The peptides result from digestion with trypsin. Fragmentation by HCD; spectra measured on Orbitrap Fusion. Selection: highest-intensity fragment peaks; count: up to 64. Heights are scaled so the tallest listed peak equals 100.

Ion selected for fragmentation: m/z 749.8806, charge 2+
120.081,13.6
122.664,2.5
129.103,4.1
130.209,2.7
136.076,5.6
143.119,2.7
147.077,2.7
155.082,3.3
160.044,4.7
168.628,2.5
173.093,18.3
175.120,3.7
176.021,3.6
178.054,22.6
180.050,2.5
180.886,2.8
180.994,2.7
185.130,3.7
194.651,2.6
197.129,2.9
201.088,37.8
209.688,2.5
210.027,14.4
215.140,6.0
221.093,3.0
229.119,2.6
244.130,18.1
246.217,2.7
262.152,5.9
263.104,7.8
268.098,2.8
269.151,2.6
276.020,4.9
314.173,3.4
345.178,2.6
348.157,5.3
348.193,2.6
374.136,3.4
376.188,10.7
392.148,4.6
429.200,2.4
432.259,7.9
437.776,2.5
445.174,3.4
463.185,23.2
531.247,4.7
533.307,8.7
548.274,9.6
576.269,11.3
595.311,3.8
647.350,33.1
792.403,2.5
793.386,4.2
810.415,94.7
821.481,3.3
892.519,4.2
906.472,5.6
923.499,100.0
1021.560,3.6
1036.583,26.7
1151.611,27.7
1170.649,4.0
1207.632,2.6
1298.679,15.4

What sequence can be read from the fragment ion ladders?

The precursor ion (m/z 749.8806, charge 2+) has a neutral mass of 1497.747 Da.

y ions: C-terminus first, starting mass water plus a proton (19.018):
y1 175.120: +156.102 = R
y2 262.152: +87.032 = S
y4 432.259: +170.107 = a gap that may be A + V, or G + L/I (this step gives no order)
y5 533.307: +101.048 = T
y6 647.350: +114.043 = N
y7 810.415: +163.065 = Y
y8 923.499: +113.084 = L/I
y9 1036.583: +113.084 = L/I
y10 1151.611: +115.028 = D
y11 1298.679: +147.068 = F
Between the last y ion and the whole peptide (MH+): 200.07 = a gap that may be A + E (this step gives no order)

b ladder as read from the N-terminus, with a proton (1.007) as the base:
b2 201.088: +200.081 = a gap that may be A + E (this step gives no order)
b3 348.157: +147.069 = F
b4 463.185: +115.028 = D
b5 576.269: +113.084 = L/I

Sequence with mass gaps: [200.081 Da]FDLLYNT[170.107 Da]SR. Read L as L or I.

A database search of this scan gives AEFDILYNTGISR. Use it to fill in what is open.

The gap of 200.081 is AE, calculated 200.080.
The gap of 170.107 is GI, calculated 170.106.
Calculated mass 1497.746 Da; observed 1497.747 Da.

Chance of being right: 0.99
Identified fragments: 175.120 y1, 262.152 y2, 432.259 y4, 533.307 y5, 647.350 y6, 810.415 y7, 923.499 y8, 1036.583 y9, 1151.611 y10, 1298.679 y11, 201.088 b2, 348.157 b3, 463.185 b4, 576.269 b5, 792.403 y7-H2O, 793.386 y7-NH3, 906.472 y8-NH3, 445.174 b4-H2O, 173.093 a2, 548.274 a5, 229.119 int DI, 263.104 int FD, 374.136 int EFD-H2O, 376.188 int FDI, 392.148 int EFD, 120.081 immonium F, 136.076 immonium Y